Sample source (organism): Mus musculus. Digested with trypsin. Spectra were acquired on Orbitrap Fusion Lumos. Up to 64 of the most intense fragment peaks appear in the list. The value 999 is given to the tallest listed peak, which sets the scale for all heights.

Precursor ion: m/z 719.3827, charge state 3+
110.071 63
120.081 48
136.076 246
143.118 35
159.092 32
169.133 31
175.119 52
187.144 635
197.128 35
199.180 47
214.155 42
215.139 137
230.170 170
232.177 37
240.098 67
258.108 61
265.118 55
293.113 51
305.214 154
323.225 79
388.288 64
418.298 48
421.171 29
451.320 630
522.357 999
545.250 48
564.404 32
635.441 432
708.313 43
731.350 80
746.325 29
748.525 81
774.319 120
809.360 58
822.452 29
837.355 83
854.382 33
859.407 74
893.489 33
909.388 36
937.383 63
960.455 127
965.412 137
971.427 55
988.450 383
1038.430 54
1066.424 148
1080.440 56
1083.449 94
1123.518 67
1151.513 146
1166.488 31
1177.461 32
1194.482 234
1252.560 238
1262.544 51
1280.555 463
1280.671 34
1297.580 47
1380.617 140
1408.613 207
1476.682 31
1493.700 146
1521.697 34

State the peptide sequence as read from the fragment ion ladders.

The neutral mass of the precursor (m/z 719.3827, 3+) is 2155.126 Da.

We read the y series from the C-terminus, starting from water plus a proton (19.018):
y1 451.320: +432.302 = K(+304.21)
y2 522.357: +71.037 = A
y3 635.441: +113.084 = L/I
y4 748.525: +113.084 = L/I
Intact peptide (MH+) less the final y ion: 1407.61 = residues not identified by this step

b series from the N-terminal end, starting value H+ (1.007):
b2 215.139: +214.132 = a gap, perhaps L/I + T
b 731.350: +516.211 = residues not identified by this step
b 859.407: +128.057 = Q
b 988.450: +129.043 = E
b 1151.513: +163.063 = Y
b 1280.555: +129.042 = E
b 1408.613: +128.058 = Q
b 1521.697: +113.084 = L/I
How far from the last b ion to MH+ minus water? 616.43 = residues not identified by this step

So far the sequence reads [214.132 Da][516.211 Da]QEYEQLLAK(tmtpro), with masses in place of the unread parts. Read L as L or I.

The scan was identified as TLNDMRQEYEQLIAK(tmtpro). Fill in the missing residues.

- TL: calculated 214.132, observed 214.132
- NDMR: calculated 516.211, observed 516.211
Whole peptide: calculated 2155.127 Da, measured 2155.126.

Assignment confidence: 0.99
Assignments: 522.357: y2, 187.144: a2, 451.320: y1, 1280.555: b10, 635.441: y3, 988.450: b8, 136.076: immonium Y, 1252.560: a10, 1408.613: b11, 305.214: intact tag, 1493.700: a12, 1151.513: b9, 1380.617: a11, 215.139: b2, 960.455: a8, 748.525: y4, 731.350: b6, 859.407: b7, 240.098: int(QE-H2O), 1123.518: a9, 258.108: int(QE), 265.118: int(EY-CO), 971.427: b8-NH3, 1262.544: b10-H2O, 293.113: int(EY), 545.250: int(MRQE), 197.128: b2-H2O, 1521.697: b12, 421.171: int(QEY)